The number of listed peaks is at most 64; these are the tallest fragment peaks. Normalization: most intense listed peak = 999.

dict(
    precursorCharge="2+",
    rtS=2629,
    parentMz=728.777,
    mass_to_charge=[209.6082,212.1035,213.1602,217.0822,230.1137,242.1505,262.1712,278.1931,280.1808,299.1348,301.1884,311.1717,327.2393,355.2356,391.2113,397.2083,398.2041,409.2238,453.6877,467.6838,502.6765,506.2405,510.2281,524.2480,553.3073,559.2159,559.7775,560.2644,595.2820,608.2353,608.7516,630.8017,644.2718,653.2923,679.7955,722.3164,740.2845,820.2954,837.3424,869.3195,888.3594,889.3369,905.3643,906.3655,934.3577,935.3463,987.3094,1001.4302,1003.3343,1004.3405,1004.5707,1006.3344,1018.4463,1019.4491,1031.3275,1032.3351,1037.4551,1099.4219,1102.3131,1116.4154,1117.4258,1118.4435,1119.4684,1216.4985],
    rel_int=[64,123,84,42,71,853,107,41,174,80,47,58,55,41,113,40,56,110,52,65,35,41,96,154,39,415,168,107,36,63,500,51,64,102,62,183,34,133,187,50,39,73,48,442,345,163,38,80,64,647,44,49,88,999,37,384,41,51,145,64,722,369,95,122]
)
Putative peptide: AAVLS[Phospho]DS[Phospho]EDEEK[Label:2H(4)]
Estimated confidence: near certain
Alternatives: none close
Modified residues: phosphorylation on S5, phosphorylation on S7 and a SILAC label on K12
Molecular formula: C52H83[2H]4N13O31P2
Calculated monoisotopic mass: 1455.5357 Da
Matched intensity: 51%
Bond coverage: 7 of 11
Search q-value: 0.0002
From protein: Protein IWS1 homolog (IWS1, Q96ST2)
Position in protein: 394-405
Protein's organism: Homo sapiens
Neutral mass: 1455.539 Da
Stretches of unproven order: A1-V3, S5-D6, E11-K12
Fragment matches: y2 (280.1808) | y3 (409.2238) | y4 (524.2480) | y5 (653.2923) | y6 (820.2954) | y8 (1102.3131) | b3 (242.1505) | b4 (355.2356) | y2-H2O (262.1712) | y3-H2O (391.2113) | y4-H2O (506.2405) | y6-H3PO4 (722.3164) | y7-H3PO4 (837.3424) | y8-H3PO4 (1004.3405) | y8-H3PO4^2 (502.6765) | y9-H3PO4 (1117.4258) | y9-H3PO4^2 (559.2159) | y10-H3PO4 (1216.4985) | y10-H3PO4^2 (608.7516) | y11-H3PO4^2 (644.2718) | a4 (327.2393) | precursor-H3PO4^2 (679.7955) | int VL (213.1602)

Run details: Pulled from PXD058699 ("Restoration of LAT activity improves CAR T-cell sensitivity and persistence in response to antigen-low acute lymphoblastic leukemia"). The sample derives from Homo sapiens. Conditions of this sample: strain: Jurkat (CD22BBz CAR clone) co-incubated with NALM6; material: cells; time: 15 min co-incubation; extract: phosphopeptides (TiO2 and Fe-NTA enrichment); fraction: high pH fraction 11. Enzyme: trypsin. Fragment spectra were generated by HCD and measured on Q Exactive HF-X.